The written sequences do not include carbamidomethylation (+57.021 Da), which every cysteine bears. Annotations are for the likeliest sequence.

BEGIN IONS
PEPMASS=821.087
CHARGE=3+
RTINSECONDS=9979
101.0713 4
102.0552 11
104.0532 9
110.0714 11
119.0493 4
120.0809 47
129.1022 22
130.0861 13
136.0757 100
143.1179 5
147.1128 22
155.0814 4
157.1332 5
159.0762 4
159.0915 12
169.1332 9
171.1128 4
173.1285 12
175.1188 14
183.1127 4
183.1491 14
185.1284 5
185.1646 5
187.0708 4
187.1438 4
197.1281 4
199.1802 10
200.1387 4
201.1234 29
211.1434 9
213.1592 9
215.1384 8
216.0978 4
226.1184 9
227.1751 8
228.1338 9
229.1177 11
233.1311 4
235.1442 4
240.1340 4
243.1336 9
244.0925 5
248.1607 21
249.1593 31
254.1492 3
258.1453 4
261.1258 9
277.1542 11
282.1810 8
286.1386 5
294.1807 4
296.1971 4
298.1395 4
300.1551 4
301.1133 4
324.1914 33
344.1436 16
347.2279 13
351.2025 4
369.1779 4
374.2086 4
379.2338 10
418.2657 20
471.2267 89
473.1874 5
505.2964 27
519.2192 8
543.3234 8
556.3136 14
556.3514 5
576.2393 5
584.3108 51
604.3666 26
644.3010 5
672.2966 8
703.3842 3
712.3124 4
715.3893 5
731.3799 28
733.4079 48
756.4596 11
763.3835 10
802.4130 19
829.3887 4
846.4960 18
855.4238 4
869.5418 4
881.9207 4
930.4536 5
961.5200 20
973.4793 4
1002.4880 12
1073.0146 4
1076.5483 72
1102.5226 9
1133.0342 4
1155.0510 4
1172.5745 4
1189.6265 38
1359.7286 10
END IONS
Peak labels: y1 at 147.11 | y2 at 248.16 | y3 at 347.23 | y4 at 418.27 | y5 at 505.30 | y6 at 604.37 | y7 at 733.41 | y8 at 846.50 | y9 at 961.52 | y10 at 1076.55 | y11 at 1189.63 | y13 at 1359.73 | b3 at 324.19 | b4 at 471.23 | b5 at 584.31 | b6 at 731.38 | b7 at 802.41 | b9 at 973.48 | b10 at 1102.52 | y1-H2O at 129.10 | y1-NH3 at 130.09 | y4-NH3++ at 201.12 | a2 at 183.11 | a3 at 296.20 | a5 at 556.31 | a6 at 703.38 | int(GL-CO) at 143.12 | int(SA) at 159.08 | int(GL) at 171.11 | int(VI-CO) at 185.16 | int(EG) at 187.07 | int(LL-CO) at 199.18 | int(VI) at 213.16 | int(IE-CO) at 215.14 | int(NE-CO) at 216.10 | int(LL) at 227.18 | int(LD) at 229.12 | int(IM[Oxidation]-CO) at 233.13 | int(VSA-H2O) at 240.13 | int(IE) at 243.13 | int(NE) at 244.09 | int(VSA) at 258.15 | int(IM[Oxidation]) at 261.13 | int(EGL) at 300.16 | int(GNE) at 301.11 | int(LDD) at 344.14 | int(IM[Oxidation]I) at 374.21 | int(DDIE) at 473.19 | immonium Q at 101.07 | immonium E at 102.06 | immonium M at 104.05 | immonium F at 120.08
Assignment: [Gln->pyro-Glu]-QVIM[Oxidation]IFAGNEGLLDDIEVSAVTK
ID confidence: 99%
Share of listed intensity explained: 67%; Bonds covered: 18 of 22; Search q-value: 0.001; Order not shown by the fragments: Q1-I3, G8-N9, G11-L12

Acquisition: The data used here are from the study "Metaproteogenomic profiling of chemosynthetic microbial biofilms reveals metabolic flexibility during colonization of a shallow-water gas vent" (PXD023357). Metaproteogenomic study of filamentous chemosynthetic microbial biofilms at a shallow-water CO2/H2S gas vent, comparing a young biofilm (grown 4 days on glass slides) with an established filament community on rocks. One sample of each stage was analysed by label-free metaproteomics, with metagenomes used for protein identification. Sample details: organism: microbial mat metagenome (Epsilon- and Gammaproteobacteria); material: filamentous microbial biofilm; setting: shallow-water marine gas vent, about 3 m depth; extract: total protein, Laemmli buffer and urea, in-gel trypsin digest; method: label-free nanoLC-MS/MS, C18, Q Exactive HF, data-dependent acquisition. Digestion of the proteins employed trypsin.